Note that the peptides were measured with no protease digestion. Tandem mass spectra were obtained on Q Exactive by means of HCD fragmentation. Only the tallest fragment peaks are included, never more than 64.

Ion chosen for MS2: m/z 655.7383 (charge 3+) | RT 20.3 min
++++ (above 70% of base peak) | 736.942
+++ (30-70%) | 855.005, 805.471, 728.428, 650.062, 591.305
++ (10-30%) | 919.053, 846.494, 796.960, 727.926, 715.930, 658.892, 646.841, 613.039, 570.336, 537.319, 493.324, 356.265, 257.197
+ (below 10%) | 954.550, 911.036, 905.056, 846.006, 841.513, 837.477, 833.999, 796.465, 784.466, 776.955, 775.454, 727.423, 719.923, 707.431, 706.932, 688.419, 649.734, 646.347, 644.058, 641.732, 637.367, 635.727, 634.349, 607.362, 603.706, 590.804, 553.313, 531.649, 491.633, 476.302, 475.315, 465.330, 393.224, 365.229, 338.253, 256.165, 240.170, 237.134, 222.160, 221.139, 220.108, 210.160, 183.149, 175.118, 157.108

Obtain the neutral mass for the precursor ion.
From (m/z − 1.00728) × 3 we get 1964.193 Da.

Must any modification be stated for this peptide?
No modification to report.

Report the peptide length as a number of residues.
Its length is 16 residues.

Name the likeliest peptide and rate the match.
KKVHPAVVIRQRKSYR
ID confidence: 99%

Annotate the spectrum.
175.118 y_1, 553.313 y_4, 688.419 y_11++, 736.942 y_12++, 805.471 y_13++, 537.319 y_13+++, 855.005 y_14++, 570.336 y_14+++, 919.053 y_15++, 613.039 y_15+++, 257.197 b_2, 356.265 b_3, 493.324 b_4, 157.108 y_1-H2O, 728.428 y_12-NH3++, 796.465 y_13-H2O++, 796.960 y_13-NH3++, 846.006 y_14-H2O++, 846.494 y_14-NH3++, 240.170 b_2-NH3, 338.253 b_3-H2O, 475.315 b_4-H2O, 476.302 b_4-NH3, 465.330 a_4, 649.734 p-H2O+++, 650.062 p-NH3+++, 237.134 int. VH, 365.229 int. KVH